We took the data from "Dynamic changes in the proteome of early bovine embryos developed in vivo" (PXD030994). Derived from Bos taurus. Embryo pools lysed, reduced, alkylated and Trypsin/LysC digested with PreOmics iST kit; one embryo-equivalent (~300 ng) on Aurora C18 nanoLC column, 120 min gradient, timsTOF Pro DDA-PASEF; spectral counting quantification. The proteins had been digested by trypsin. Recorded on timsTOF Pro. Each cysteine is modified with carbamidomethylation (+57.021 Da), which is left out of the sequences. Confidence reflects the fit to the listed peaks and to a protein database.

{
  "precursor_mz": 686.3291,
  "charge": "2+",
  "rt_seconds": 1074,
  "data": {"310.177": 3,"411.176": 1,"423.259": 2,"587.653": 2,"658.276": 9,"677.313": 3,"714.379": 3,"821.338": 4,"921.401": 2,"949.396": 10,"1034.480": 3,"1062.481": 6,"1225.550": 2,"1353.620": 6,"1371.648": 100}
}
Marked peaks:
m/z 310.177: y2 +YK
m/z 423.259: y3 +L
m/z 714.379: y5 +YQ
m/z 658.276: b5
m/z 821.338: b6 +Y
m/z 411.176: b6(2+)
m/z 949.396: b7 +Q
m/z 1062.481: b8 +L
m/z 1225.550: b9 +Y
m/z 921.401: a7
m/z 1034.480: a8
m/z 1371.648: p
Peptide: RQEEDYQLYK (prob. 99%)
Modified residues: none
Calculated mass: 1370.6466 Da
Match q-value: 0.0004
Taxon: Bos taurus
Precursor neutral mass: 1370.644 Da
Residues the ladder does not order: R1-D5